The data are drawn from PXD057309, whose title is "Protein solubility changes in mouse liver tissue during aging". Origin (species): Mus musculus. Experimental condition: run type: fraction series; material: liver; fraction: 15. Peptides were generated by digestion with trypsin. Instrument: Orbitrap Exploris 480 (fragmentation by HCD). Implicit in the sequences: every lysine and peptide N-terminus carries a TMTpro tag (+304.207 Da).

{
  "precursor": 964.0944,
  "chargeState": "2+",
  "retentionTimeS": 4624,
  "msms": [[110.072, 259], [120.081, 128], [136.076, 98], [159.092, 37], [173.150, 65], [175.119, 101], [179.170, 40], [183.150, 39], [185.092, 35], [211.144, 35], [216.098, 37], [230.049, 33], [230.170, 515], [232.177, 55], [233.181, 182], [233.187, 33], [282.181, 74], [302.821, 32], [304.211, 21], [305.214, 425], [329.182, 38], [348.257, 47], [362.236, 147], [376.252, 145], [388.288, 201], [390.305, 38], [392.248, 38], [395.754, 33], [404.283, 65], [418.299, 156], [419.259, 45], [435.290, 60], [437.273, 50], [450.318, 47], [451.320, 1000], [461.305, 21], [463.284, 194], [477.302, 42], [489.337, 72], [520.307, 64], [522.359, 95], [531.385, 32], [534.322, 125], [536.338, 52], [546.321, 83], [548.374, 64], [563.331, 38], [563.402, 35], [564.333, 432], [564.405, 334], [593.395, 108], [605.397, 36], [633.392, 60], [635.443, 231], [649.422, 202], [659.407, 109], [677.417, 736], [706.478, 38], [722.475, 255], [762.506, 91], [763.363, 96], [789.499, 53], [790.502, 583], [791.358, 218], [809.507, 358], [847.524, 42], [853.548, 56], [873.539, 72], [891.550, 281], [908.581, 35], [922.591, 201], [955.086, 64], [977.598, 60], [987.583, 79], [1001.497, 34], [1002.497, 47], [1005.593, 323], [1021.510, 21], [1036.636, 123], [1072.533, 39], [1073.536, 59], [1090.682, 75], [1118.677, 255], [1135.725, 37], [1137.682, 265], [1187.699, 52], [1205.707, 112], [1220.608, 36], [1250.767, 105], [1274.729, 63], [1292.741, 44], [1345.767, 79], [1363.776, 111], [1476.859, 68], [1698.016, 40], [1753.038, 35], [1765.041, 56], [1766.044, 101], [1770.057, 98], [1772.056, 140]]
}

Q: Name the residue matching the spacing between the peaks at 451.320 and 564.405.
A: That is a gap of 113.085, so it matches leucine or isoleucine (L/I) (residue mass 113.084).

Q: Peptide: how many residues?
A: Length: 13 residues.

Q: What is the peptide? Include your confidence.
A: GTTLITNLSSALK (almost certain)

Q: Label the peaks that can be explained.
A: 216.098 int. TN, 305.214 cleaved tag, 329.182 int. ITN, 362.236 b1, 435.290 a2, 451.320 y1, 463.284 b2, 536.338 a3, 546.321 b3-18, 564.333 b3, 564.405 y2, 635.443 y3, 649.422 a4, 659.407 b4-18, 677.417 b4, 722.475 y4, 762.506 a5, 790.502 b5, 809.507 y5, 873.539 b6-18, 891.550 b6, 922.591 y6, 955.086 parent-18^2, 977.598 a7, 987.583 b7-18, 1005.593 b7, 1036.636 y7, 1090.682 a8, 1118.677 b8, 1137.682 y8, 1187.699 b9-18, 1205.707 b9, 1250.767 y9, 1274.729 b10-18, 1292.741 b10, 1345.767 b11-18, 1363.776 b11, 1476.859 b12

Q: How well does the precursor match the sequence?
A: Calc. m/z 964.0896, error +5.0 ppm.

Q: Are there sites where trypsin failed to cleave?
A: Zero.